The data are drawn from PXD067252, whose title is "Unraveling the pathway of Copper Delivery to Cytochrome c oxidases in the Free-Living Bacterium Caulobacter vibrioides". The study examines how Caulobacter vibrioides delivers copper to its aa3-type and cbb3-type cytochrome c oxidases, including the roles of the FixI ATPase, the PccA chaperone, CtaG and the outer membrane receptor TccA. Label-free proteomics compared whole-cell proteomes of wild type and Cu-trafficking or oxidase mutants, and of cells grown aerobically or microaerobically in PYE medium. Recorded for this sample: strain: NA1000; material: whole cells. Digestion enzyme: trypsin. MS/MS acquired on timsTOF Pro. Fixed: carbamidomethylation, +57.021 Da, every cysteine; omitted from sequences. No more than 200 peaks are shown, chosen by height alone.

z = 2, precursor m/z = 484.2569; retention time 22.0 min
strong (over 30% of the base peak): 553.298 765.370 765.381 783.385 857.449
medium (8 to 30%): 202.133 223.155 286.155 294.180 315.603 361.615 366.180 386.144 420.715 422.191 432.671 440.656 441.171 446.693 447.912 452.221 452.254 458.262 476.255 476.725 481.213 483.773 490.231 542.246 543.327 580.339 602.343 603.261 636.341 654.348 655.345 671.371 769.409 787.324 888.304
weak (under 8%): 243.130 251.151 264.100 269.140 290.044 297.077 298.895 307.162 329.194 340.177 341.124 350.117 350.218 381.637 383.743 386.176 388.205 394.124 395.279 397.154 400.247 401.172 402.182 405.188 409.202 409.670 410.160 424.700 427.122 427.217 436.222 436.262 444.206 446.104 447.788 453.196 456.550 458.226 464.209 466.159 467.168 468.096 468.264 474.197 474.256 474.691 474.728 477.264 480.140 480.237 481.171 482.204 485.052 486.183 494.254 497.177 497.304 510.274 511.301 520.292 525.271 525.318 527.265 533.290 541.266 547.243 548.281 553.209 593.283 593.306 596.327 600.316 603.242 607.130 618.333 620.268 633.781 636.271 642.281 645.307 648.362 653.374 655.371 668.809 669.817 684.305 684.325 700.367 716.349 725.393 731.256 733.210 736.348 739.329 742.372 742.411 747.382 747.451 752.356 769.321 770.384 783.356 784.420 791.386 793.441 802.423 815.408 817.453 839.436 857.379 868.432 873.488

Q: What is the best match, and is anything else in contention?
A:
1. AIETTGTFK (very high, 99%)

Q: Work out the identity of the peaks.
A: 294.180: y2; 452.254: y4; 553.298: y5; 636.341: y6-H2O; 654.348: y6; 765.381: y7-H2O; 783.385: y7

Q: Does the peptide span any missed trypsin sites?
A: None.

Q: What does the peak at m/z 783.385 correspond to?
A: The signal at m/z 783.385 corresponds to y7, namely the last 7 residues (ETTGTFK), charge 1+.